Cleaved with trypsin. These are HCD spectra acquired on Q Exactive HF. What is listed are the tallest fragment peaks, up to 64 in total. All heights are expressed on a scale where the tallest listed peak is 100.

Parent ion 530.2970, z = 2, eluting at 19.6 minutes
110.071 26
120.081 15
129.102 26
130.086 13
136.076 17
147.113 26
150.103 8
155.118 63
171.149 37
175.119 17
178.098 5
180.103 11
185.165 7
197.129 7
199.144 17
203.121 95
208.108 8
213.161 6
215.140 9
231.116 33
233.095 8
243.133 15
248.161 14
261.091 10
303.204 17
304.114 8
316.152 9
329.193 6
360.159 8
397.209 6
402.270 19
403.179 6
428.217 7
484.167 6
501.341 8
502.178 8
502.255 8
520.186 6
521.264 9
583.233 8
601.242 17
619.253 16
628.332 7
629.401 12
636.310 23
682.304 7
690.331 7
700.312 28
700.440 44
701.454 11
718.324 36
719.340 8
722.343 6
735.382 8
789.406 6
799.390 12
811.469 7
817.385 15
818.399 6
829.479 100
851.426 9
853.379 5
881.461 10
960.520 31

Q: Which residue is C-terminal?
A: Lysine (K).

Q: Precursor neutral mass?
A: A neutral mass of 1058.579 Da follows from (m/z − 1.00728) × 2.

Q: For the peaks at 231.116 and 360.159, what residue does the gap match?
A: Subtraction gives 129.043, which matches the residue mass of glutamate (E) (129.043).

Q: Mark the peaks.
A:
| m/z | ion |
|---|---|
| 147.113 | y1 +K |
| 303.204 | y3 +GV |
| 402.270 | y4 +V |
| 501.341 | y5 +V |
| 629.401 | y6 +Q |
| 700.440 | y7 +A |
| 829.479 | y8 +E |
| 960.520 | y9 +M |
| 231.116 | b2 +VM |
| 360.159 | b3 +E |
| 129.102 | y1-H2O |
| 130.086 | y1-NH3 |
| 811.469 | y8-H2O |
| 203.121 | a2 |
| 428.217 | internal EAQV |

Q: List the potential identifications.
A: {"VMEAQVVGVK": 0.99}

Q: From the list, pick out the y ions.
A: y1, y3, y4, y5, y6, y7, y8 and y9.

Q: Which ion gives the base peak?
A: m/z 829.479 is y8: the last 8 residues (EAQVVGVK), charge 1+.

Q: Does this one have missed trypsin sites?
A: No site was missed.

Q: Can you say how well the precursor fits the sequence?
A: Expected m/z 530.2970; deviation 0.0 ppm.